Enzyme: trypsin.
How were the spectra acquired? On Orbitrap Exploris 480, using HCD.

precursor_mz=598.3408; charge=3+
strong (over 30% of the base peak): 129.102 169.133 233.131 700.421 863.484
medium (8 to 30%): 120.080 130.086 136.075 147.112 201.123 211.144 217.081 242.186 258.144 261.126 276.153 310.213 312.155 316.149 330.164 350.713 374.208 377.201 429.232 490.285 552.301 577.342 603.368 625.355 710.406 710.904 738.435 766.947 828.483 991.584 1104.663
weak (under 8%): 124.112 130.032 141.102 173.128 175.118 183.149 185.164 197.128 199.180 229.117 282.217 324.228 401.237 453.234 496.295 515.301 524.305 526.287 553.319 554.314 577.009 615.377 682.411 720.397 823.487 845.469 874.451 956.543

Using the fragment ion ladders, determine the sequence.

Precursor neutral mass is 1792.001 Da (m/z 598.3408, charge state 3+).

y ladder (C-terminus first), start = water + proton (19.018):
y1 147.112: +128.094 = K
y2 276.153: +129.041 = E
y3 377.201: +101.048 = T
y4 490.285: +113.084 = L/I
y5 603.368: +113.083 = L/I
y6 700.421: +97.053 = P
y7 863.484: +163.063 = Y
y8 991.584: +128.100 = K
y9 1104.663: +113.079 = L/I
Subtracting the last y ion from MH+: 688.34 = residues not identified by this step

Here is the b series, read from the N-terminus and starting from a proton (1.007):
b2 261.126: +260.119 = tentatively L/I + M(+15.99), or P + Y, order unknown
b3 374.208: +113.082 = L/I

Joining the ladders at b 374.208 and y 1104.663: 315.14 = residues not identified by this step

Combined: (260.119 Da)L(315.14 Da)LKYPLLTEK. These steps give only the mass of each gap. Each L may be isoleucine.

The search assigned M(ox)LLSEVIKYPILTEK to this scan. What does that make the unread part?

260.119 = M(ox)L (calculated 260.119)
315.14 = SEV (calculated 315.143)
Whole peptide: calculated 1792.006 Da, measured 1792.001.

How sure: 99%
Peak labels: 129.10 y1-H2O; 130.09 y1-NH3; 136.08 imm Y; 147.11 y1; 173.13 internal LS-CO; 183.15 internal PI-CO; 197.13 b2-CH4SO; 201.12 internal LS; 211.14 internal PI; 217.08 internal SE; 229.12 internal EV; 233.13 a2; 242.19 internal IK; 258.14 y2-H2O; 261.13 b2; 276.15 y2; 310.21 b3-CH4SO; 312.16 internal LSE-H2O; 316.15 internal SEV; 324.23 internal PIL; 330.16 internal LSE; 350.71 y6^2+; 374.21 b3; 377.20 y3; 429.23 internal LSEV; 490.29 y4; 496.30 y8^2+; 526.29 b5-CH4SO; 554.31 internal PILTE; 577.01 p-CH4SO^3+; 577.34 p-CH4SO^3+ isotope; 603.37 y5; 625.36 b6-CH4SO; 682.41 y6-H2O; 700.42 y6; 710.41 y12^2+; 710.90 y12^2+ isotope; 738.44 b7-CH4SO; 766.95 y13^2+; 823.49 y14^2+; 845.47 y7-H2O; 863.48 y7; 991.58 y8; 1104.66 y9